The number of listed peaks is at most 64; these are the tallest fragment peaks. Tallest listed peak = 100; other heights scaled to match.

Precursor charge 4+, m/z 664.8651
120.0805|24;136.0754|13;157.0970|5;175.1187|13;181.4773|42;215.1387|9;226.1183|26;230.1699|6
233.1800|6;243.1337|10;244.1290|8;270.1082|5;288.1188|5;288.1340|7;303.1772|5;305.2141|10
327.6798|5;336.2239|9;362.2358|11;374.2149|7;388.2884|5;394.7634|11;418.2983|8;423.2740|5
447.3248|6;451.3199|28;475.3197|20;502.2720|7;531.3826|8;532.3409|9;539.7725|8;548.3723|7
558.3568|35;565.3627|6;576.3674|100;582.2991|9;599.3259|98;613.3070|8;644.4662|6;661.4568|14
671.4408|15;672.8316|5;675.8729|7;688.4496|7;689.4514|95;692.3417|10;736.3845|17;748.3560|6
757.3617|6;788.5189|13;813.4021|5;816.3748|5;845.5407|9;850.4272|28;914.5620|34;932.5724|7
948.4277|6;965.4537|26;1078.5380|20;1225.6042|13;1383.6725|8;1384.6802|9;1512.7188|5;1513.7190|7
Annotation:
imm F	120.0805
int. VG	157.0970
y1	175.1187
int. LT	215.1387
int. PQ	226.1183
int. LE	243.1337
int. VGS	244.1290
int. EGT-H2O	270.1082
int. EGT	288.1188
y2	303.1772
tag ion	305.2141
b1	362.2358
y3	374.2149
a2	447.3248
b2	475.3197
y4	502.2720
y9(2+)	539.7725
a3	548.3723
b3-H2O	558.3568
b3	576.3674
y5-NH3	582.2991
y5	599.3259
y10(2+)	613.3070
a4	661.4568
b4-H2O	671.4408
b4	689.4514
y12(2+)	692.3417
y6	736.3845
y13-NH3(2+)	748.3560
b5	788.5189
y14(2+)	813.4021
b6	845.5407
y7	850.4272
b7-H2O	914.5620
b7	932.5724
y8-NH3	948.4277
y8	965.4537
y9	1078.5380
y10	1225.6042
y12	1383.6725
y12 isotope	1384.6802
y13	1512.7188
y13 isotope	1513.7190
Candidate: (tmtpro)-GLTIVGSVLEGTFLDNHPQAQR (0.99)
Elemental formula: C111[13C]7H191N31[15N]2O36
Monoisotopic mass: 2655.4305 Da
Bond coverage: 20 of 21
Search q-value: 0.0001
Protein match: Solute carrier family 12 member 5 (Slc12a5, Q91V14)
Position in protein: 726-747
Precursor neutral mass: 2655.431 Da
Residues the ladder does not order: G11-T12

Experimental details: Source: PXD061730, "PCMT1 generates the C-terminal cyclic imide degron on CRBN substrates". Species listed for the study: Homo sapiens and Mus musculus. Conditions of this sample: run type: fraction series; material: hippocampus; tmt channels: wild type and Crbn knockout mice (4 each); fraction: 7. Proteolysis: trypsin. MS2 spectra: HCD, acquired on Orbitrap Eclipse.